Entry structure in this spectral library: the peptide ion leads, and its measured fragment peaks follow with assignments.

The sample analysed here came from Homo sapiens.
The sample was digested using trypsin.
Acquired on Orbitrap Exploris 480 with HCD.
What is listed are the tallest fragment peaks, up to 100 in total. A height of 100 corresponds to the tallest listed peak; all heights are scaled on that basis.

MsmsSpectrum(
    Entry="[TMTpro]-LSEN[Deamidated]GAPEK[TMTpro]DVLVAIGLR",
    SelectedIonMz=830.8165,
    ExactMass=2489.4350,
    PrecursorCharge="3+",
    peaks=[(110.071, 26), (112.075, 11), (112.087, 7, "R-NH3 immonium"), (115.087, 8), (116.070, 11), (120.081, 81), (136.075, 43), (138.055, 16), (143.118, 8, "internal-VA-CO"), (158.092, 9, "y1-NH3"), (159.091, 16), (171.076, 7), (171.113, 7, "internal-VA"), (173.128, 8), (173.149, 7), (175.119, 67, "y1"), (179.169, 7), (185.092, 7), (197.128, 8), (199.107, 12, "internal-PE-CO"), (201.123, 9), (213.087, 7), (227.103, 12, "internal-PE"), (230.170, 89), (232.177, 9), (233.180, 20), (254.149, 7), (305.214, 52, "whole tag"), (323.224, 47), (328.197, 8, "y3-NH3"), (345.224, 21, "y3"), (376.250, 11), (376.288, 8), (387.718, 8), (388.287, 13), (390.303, 21, "a1"), (404.282, 21), (418.298, 56, "b1"), (440.282, 10), (451.319, 53), (458.308, 8, "y4"), (461.303, 12), (505.329, 12, "b2"), (529.345, 24, "y5"), (538.352, 10), (560.372, 32), (564.404, 11), (592.325, 7), (628.413, 13, "y6"), (633.333, 8), (634.373, 13, "b3"), (659.440, 23), (694.451, 9, "y10 2+"), (696.420, 8), (740.383, 7), (741.499, 18, "y7"), (748.401, 7), (749.399, 75, "b4"), (774.430, 11, "internal-PEK[TMTpro]D"), (787.498, 17), (791.419, 13), (806.419, 26, "b5"), (807.497, 56, "y12 2+"), (812.952, 9), (824.814, 10, "prec-H2O 3+"), (825.943, 30, "b10 2+"), (840.565, 76, "y8"), (849.463, 19, "a6"), (871.527, 81, "y14 2+"), (875.480, 20, "b11 2+"), (877.458, 63, "b6"), (913.026, 15), (929.039, 9, "y15 2+"), (929.541, 13, "y15 2+ isotope"), (932.020, 25, "b12 2+"), (955.591, 22, "y9"), (981.556, 13, "b13 2+"), (986.570, 11), (1017.076, 14, "b14 2+"), (1037.079, 21, "y17 2+"), (1093.622, 14, "b16-NH3 2+"), (1122.626, 7), (1131.149, 15), (1156.643, 7), (1158.654, 19), (1165.157, 31), (1165.656, 69), (1167.662, 100), (1181.160, 7), (1456.865, 7), (1457.867, 11), (1458.872, 17), (1495.760, 7), (1496.771, 10), (1581.910, 9), (1584.925, 10), (1585.929, 14), (1586.927, 21), (1613.993, 21, "y12"), (2182.207, 9)]
)
Estimated confidence: very strong

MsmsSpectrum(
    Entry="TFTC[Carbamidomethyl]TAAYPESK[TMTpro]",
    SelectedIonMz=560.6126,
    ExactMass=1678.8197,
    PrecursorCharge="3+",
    peaks=[(110.071, 6), (112.076, 5), (119.049, 7), (120.081, 16, "F immonium"), (136.075, 100, "Y immonium"), (143.118, 3), (153.066, 2), (158.092, 4), (171.076, 6), (171.112, 14), (173.092, 4, "internal-TA"), (175.119, 17), (176.107, 3), (177.102, 2), (199.107, 44, "internal-PE-CO"), (201.123, 2), (216.097, 3), (216.134, 4), (221.128, 35, "a2"), (226.118, 4, "internal-TAA-H2O"), (227.102, 29, "internal-PE"), (230.170, 8), (232.176, 3), (233.180, 4), (244.075, 4, "internal-TC[Carbamidomethyl]-H2O"), (244.129, 5, "internal-TAA"), (249.123, 11, "b2"), (254.113, 4), (261.123, 3, "internal-YP"), (262.085, 7, "internal-TC[Carbamidomethyl]"), (265.118, 3), (272.124, 2), (286.151, 2), (305.214, 15, "whole tag"), (314.134, 3, "internal-PES"), (315.112, 5, "internal-C[Carbamidomethyl]TA-H2O"), (323.225, 10), (327.166, 12), (332.160, 5, "b3-H2O"), (333.122, 6, "internal-C[Carbamidomethyl]TA"), (345.122, 5), (356.156, 2), (362.235, 2), (373.183, 3), (373.721, 8, "y4-H2O 2+"), (382.727, 18, "y4 2+"), (388.287, 5), (396.187, 3), (401.181, 2), (403.196, 2, "internal-AAYP"), (404.159, 4, "internal-C[Carbamidomethyl]TAA"), (416.159, 6), (419.191, 3), (434.169, 2, "internal-TC[Carbamidomethyl]TA"), (440.282, 2), (450.315, 2), (451.319, 35, "y1"), (474.233, 2), (487.195, 5), (502.227, 2), (505.207, 5), (508.340, 3), (510.201, 2, "b4"), (532.342, 6), (537.349, 5), (538.351, 77, "y2"), (541.328, 4), (543.288, 4), (555.255, 2), (563.228, 2), (580.359, 6), (604.309, 2), (611.249, 2, "b5"), (634.264, 2), (644.303, 3), (646.265, 4), (649.383, 12, "y3-H2O"), (664.274, 5, "b6-H2O"), (666.392, 3), (667.394, 38, "y3"), (680.407, 2), (681.408, 12), (682.285, 3, "b6"), (690.291, 2), (717.301, 4), (728.425, 2), (733.440, 3), (735.311, 8, "b7-H2O"), (746.437, 4, "y4-H2O"), (753.322, 3, "b7"), (764.446, 43, "y4"), (794.493, 7), (898.374, 2, "b8-H2O"), (905.522, 2), (927.506, 3, "y5"), (958.575, 6), (959.566, 10), (962.574, 5), (963.589, 10), (965.566, 2)]
)
Estimated confidence: very strong

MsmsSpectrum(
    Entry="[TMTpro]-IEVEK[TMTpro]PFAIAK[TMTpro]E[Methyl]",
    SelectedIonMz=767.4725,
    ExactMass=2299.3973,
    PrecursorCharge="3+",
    peaks=[(110.071, 50), (112.076, 17), (115.086, 10), (116.016, 10), (116.070, 9), (120.081, 84, "F immonium"), (136.075, 47), (155.118, 9), (159.076, 8), (159.091, 31), (175.119, 38), (208.071, 8), (230.170, 88), (232.177, 20), (233.180, 40), (288.203, 9), (305.214, 100, "whole tag"), (316.165, 8, "internal-PFA"), (323.224, 66), (348.206, 17), (376.252, 10), (376.287, 10), (388.287, 36), (390.303, 20, "a1"), (404.282, 32), (418.298, 51, "b1"), (440.282, 15), (451.319, 77), (468.278, 13), (475.318, 8), (485.303, 16), (505.330, 8), (508.341, 12), (536.372, 15), (547.340, 49, "b2"), (548.373, 8), (562.351, 11), (564.403, 13), (566.325, 8), (590.382, 11), (594.377, 27, "y2"), (604.379, 35, "b5 2+"), (624.365, 19), (646.408, 25, "b3"), (651.400, 13), (665.414, 52, "y3"), (695.404, 49), (726.438, 10, "b7 2+"), (726.942, 13, "b7 2+ isotope"), (748.459, 9), (752.402, 12), (761.958, 24, "b8 2+"), (763.481, 9, "y8 2+"), (775.449, 38, "b4"), (778.498, 25, "y4"), (790.462, 7, "internal-EVEK[TMTpro]"), (792.480, 10), (818.505, 10, "b9 2+"), (819.001, 28, "y9-H2O 2+"), (828.003, 8, "y9 2+"), (849.535, 25, "y5"), (854.022, 17, "b10 2+"), (875.553, 8), (913.508, 17), (915.460, 8), (929.454, 30), (942.056, 11, "y11 2+"), (943.457, 23), (946.603, 8), (964.982, 9), (978.589, 9, "y6-H2O"), (978.972, 45), (983.498, 8), (996.607, 11, "y6"), (999.103, 28), (1014.497, 18), (1036.620, 11), (1047.617, 14), (1048.998, 12), (1052.635, 11), (1053.636, 15), (1070.135, 21), (1070.637, 56), (1073.144, 66), (1093.656, 47, "y7"), (1129.555, 8), (1130.673, 16), (1143.598, 8), (1162.278, 8), (1207.748, 14, "b5"), (1303.633, 11), (1365.802, 9), (1414.691, 9), (1451.883, 7, "b7"), (1477.861, 7), (1480.871, 8), (1978.132, 7), (1983.108, 7), (1986.159, 9), (1991.162, 11)]
)
Estimated confidence: strong

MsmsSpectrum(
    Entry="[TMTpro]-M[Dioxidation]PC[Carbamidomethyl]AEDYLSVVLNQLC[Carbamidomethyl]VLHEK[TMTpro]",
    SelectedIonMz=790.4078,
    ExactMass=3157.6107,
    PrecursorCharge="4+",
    peaks=[(110.071, 5, "H immonium"), (115.086, 9), (115.605, 3), (119.049, 5), (120.081, 8), (136.075, 100, "Y immonium"), (159.112, 7, "internal-SV-CO"), (167.081, 3), (185.164, 4, "internal-VL-CO"), (187.107, 8, "internal-SV"), (199.144, 3, "internal-VV"), (201.087, 7, "internal-AE"), (201.123, 4, "internal-LS"), (213.159, 4, "internal-VL"), (227.066, 3, "internal-ED-H2O"), (228.134, 3, "internal-LN"), (230.096, 3, "internal-PC[Carbamidomethyl]-CO"), (230.170, 5), (243.108, 11, "internal-NQ"), (245.076, 6, "internal-ED"), (249.159, 3), (251.102, 9, "internal-DY-CO"), (258.090, 3, "internal-PC[Carbamidomethyl]"), (279.097, 4, "internal-DY"), (282.181, 5), (283.668, 7), (286.176, 8, "internal-SVV"), (291.665, 7), (305.214, 9, "whole tag"), (309.665, 8), (316.113, 8, "internal-AED"), (317.663, 9), (323.224, 13), (327.202, 3, "internal-VLN"), (339.165, 3), (341.172, 3), (345.183, 4), (346.175, 6), (353.181, 13), (356.192, 12, "internal-LNQ"), (359.214, 5, "y3 2+"), (363.167, 4), (388.287, 3), (390.687, 3), (398.685, 7), (415.755, 3, "y4 2+"), (451.319, 30, "y1"), (452.249, 27), (455.260, 3, "internal-VLNQ"), (458.169, 5, "internal-PC[Carbamidomethyl]AE"), (463.207, 5), (465.290, 3, "y5 2+"), (468.244, 52, "b1"), (499.800, 4), (512.722, 3), (520.720, 4), (545.304, 6, "y6 2+"), (562.351, 3, "y2-H2O"), (564.402, 3), (573.196, 23, "internal-PC[Carbamidomethyl]AED"), (580.361, 26, "y2"), (587.892, 6), (601.847, 4, "y7 2+"), (602.252, 3), (606.342, 6), (634.317, 9), (677.394, 4), (709.332, 6), (717.420, 42, "y3"), (722.898, 12, "y9 2+"), (723.397, 13, "y9 2+ isotope"), (725.327, 19, "b3"), (733.935, 5), (768.371, 3, "a4"), (779.439, 14, "y10 2+"), (780.369, 6), (783.468, 4), (783.971, 6), (796.363, 17, "b4"), (828.973, 12, "y11 2+"), (830.504, 24, "y4"), (877.021, 5), (878.507, 3, "y12 2+"), (900.513, 3), (909.409, 5), (922.023, 7, "y13 2+"), (922.524, 10, "y13 2+ isotope"), (925.405, 11, "b5"), (929.572, 9, "y5"), (960.441, 4), (998.593, 19), (1024.438, 17), (1040.432, 59, "b6"), (1089.603, 11, "y6"), (1175.502, 3, "a7"), (1187.500, 5), (1202.685, 5, "y7"), (1203.496, 12, "b7"), (1385.602, 6, "b9-H2O"), (1444.787, 3, "y9")]
)
Estimated confidence: strong